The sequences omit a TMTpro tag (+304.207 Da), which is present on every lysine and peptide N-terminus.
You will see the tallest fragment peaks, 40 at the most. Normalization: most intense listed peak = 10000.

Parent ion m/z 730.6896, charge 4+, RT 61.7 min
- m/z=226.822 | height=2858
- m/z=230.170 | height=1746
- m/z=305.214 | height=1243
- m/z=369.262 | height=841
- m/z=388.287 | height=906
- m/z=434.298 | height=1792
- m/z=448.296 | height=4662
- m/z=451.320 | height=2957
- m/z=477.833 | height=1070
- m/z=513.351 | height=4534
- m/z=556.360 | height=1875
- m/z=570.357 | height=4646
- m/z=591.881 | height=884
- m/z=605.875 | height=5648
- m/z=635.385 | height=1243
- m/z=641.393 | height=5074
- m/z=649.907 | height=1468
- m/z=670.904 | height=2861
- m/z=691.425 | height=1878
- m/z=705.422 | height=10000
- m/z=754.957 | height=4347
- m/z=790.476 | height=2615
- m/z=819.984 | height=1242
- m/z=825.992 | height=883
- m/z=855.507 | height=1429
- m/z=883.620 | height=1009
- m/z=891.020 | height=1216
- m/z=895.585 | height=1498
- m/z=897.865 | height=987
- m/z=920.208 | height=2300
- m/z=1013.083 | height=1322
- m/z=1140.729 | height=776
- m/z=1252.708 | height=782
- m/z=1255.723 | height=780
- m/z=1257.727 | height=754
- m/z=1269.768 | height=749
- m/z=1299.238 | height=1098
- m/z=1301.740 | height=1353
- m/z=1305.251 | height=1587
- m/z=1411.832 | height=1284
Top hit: KGTPFAAQVAAEDAAKK [99%]
Elemental formula: C107[13C]28H223N25[15N]8O36; Precursor error: -1.5 ppm; Bonds covered: 14 of 16; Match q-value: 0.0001; Residues the ladder does not order: G2-T3, P4-F5
Marked peaks:
- m/z=226.822 | height=2858 | annotation=none
- m/z=230.170 | height=1746 | annotation=none
- m/z=305.214 | height=1243 | annotation=tag ion
- m/z=369.262 | height=841 | annotation=b1++
- m/z=388.287 | height=906 | annotation=none
- m/z=434.298 | height=1792 | annotation=none
- m/z=448.296 | height=4662 | annotation=b3++
- m/z=451.320 | height=2957 | annotation=y1
- m/z=477.833 | height=1070 | annotation=y3++
- m/z=513.351 | height=4534 | annotation=y4++
- m/z=556.360 | height=1875 | annotation=none
- m/z=570.357 | height=4646 | annotation=b5++
- m/z=591.881 | height=884 | annotation=none
- m/z=605.875 | height=5648 | annotation=b6++
- m/z=635.385 | height=1243 | annotation=y6++
- m/z=641.393 | height=5074 | annotation=b7++
- m/z=649.907 | height=1468 | annotation=none
- m/z=670.904 | height=2861 | annotation=y7++
- m/z=691.425 | height=1878 | annotation=none
- m/z=705.422 | height=10000 | annotation=b8++
- m/z=754.957 | height=4347 | annotation=b9++
- m/z=790.476 | height=2615 | annotation=b10++
- m/z=819.984 | height=1242 | annotation=y10++
- m/z=825.992 | height=883 | annotation=b11++
- m/z=855.507 | height=1429 | annotation=y11++
- m/z=883.620 | height=1009 | annotation=y2
- m/z=891.020 | height=1216 | annotation=y12++
- m/z=895.585 | height=1498 | annotation=b3
- m/z=897.865 | height=987 | annotation=none
- m/z=920.208 | height=2300 | annotation=none
- m/z=1013.083 | height=1322 | annotation=y14++
- m/z=1140.729 | height=776 | annotation=y5
- m/z=1252.708 | height=782 | annotation=none
- m/z=1255.723 | height=780 | annotation=none
- m/z=1257.727 | height=754 | annotation=none
- m/z=1269.768 | height=749 | annotation=y6
- m/z=1299.238 | height=1098 | annotation=none
- m/z=1301.740 | height=1353 | annotation=none
- m/z=1305.251 | height=1587 | annotation=none
- m/z=1411.832 | height=1284 | annotation=y8

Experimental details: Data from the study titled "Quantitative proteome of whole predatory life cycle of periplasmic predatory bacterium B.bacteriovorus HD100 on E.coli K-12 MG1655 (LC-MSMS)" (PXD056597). Sample species: Bdellovibrio bacteriovorus HD100. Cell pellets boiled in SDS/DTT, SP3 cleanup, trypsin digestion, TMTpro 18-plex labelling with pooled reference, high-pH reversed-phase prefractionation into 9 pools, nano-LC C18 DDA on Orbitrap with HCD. Sample conditions: strain: HD100 and K-12 MG1655; material: cell pellet; genotype: wild type; medium: Ca/HEPES buffer. Digestion enzyme: trypsin. Data were collected on Orbitrap Fusion Lumos.